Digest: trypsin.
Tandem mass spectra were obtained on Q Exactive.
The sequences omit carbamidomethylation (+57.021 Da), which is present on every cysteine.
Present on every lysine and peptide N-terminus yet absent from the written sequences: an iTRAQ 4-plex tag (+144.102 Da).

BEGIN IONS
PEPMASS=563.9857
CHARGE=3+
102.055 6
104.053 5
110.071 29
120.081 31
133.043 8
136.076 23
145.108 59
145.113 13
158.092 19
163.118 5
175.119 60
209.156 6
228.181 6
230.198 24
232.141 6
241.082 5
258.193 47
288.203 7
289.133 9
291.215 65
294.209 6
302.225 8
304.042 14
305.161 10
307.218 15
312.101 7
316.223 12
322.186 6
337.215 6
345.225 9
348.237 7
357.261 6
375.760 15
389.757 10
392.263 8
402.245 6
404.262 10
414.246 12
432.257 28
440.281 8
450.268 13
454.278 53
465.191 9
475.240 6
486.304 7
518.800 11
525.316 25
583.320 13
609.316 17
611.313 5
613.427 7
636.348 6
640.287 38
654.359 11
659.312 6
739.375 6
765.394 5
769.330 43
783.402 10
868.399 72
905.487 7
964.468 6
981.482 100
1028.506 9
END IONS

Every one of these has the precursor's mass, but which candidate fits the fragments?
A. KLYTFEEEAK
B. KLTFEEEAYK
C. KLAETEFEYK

Answer: B (KLTFEEEAYK). The b and y ion matches total 2 for A, 10 for B and 4 for C.

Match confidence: 0.99
Fragment ions:
291.215  y1
454.278  y2
525.316  y3
654.359  y4
783.402  y5
209.156  b1^2
316.223  b3^2
389.757  b4^2
518.800  b6^2
583.320  b7^2
636.348  y4-H2O
765.394  y5-H2O
613.427  b3-H2O
307.218  b3-H2O^2
102.055  immonium E
120.081  immonium F
136.076  immonium Y
145.108  intact tag